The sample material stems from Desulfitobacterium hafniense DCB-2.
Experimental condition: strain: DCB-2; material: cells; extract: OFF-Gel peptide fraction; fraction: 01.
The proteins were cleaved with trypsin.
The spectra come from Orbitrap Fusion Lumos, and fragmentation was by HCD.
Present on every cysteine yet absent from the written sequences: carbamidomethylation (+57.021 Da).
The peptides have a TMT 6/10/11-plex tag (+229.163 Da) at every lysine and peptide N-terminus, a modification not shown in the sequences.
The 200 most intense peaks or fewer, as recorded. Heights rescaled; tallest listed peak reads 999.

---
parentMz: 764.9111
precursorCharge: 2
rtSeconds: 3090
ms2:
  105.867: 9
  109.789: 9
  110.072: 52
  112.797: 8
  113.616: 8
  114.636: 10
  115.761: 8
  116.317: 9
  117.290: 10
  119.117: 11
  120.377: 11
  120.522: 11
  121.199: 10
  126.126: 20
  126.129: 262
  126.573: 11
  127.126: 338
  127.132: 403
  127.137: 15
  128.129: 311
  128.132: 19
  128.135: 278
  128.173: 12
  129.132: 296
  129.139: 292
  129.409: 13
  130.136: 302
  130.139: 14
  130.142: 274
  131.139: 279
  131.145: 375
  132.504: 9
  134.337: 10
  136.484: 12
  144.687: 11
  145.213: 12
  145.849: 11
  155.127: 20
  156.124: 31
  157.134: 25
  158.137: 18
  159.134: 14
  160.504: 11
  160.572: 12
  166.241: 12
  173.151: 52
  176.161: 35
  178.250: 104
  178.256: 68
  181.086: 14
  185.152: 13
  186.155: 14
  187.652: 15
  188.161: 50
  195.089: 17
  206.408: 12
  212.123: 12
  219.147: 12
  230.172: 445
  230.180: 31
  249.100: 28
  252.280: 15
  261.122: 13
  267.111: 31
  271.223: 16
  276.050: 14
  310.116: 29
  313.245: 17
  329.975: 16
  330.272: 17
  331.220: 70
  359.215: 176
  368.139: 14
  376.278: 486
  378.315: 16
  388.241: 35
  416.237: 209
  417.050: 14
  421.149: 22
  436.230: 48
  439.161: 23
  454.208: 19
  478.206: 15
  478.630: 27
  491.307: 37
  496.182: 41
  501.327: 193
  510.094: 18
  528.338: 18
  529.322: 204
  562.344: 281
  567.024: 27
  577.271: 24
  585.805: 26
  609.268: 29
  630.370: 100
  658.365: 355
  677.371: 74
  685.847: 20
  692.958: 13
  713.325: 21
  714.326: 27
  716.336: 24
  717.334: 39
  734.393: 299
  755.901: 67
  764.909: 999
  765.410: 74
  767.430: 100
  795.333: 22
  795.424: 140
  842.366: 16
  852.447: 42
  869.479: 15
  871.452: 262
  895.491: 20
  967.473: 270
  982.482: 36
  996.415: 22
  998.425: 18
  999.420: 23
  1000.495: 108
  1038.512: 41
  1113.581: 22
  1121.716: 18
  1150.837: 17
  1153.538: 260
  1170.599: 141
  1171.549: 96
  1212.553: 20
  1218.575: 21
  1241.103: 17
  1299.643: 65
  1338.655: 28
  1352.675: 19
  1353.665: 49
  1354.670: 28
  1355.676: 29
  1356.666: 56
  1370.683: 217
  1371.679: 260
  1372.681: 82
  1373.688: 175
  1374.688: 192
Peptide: EGIEHGDADK, high
Mods: only the fixed ones; Molecular formula: C59[13C]8H107N15[15N]2O23; Share of listed intensity explained: 77%; Bonds covered: 9 of 9; Protein match: Metal-sensitive transcriptional repressor (Dhaf_0101, B8FY65); Residues: 66-75; Residues whose order the peaks leave open: none
Peak annotations:
376.278  y(1)
491.307  y(2)
562.344  y(3)
677.371  y(4)
734.393  y(5)
871.452  y(6)
436.230  y(6)(2+)
1000.495  y(7)
1113.581  y(8)
1170.599  y(9)
585.805  y(9)(2+)
359.215  b(1)
416.237  b(2)
529.322  b(3)
658.365  b(4)
795.424  b(5)
852.447  b(6)
967.473  b(7)
1038.512  b(8)
1153.538  b(9)
577.271  b(9)(2+)
982.482  y(7)-H2O
331.220  a(1)
388.241  a(2)
501.327  a(3)
630.370  a(4)
767.430  a(5)
755.901  precursor-H2O(2+)
764.909  precursor(2+)
195.089  int HG
249.100  int EH-H2O
267.111  int EH
310.116  int HGD
439.161  int EHGD
110.072  imm(H)
230.172  intact tag
126.126  reporter ion
126.129  reporter ion
127.126  reporter ion
127.132  reporter ion
127.137  reporter ion
128.129  reporter ion
128.132  reporter ion
128.135  reporter ion
129.132  reporter ion
129.139  reporter ion
130.136  reporter ion
130.139  reporter ion
130.142  reporter ion
131.139  reporter ion
131.145  reporter ion
765.410  precursor(2+) 13C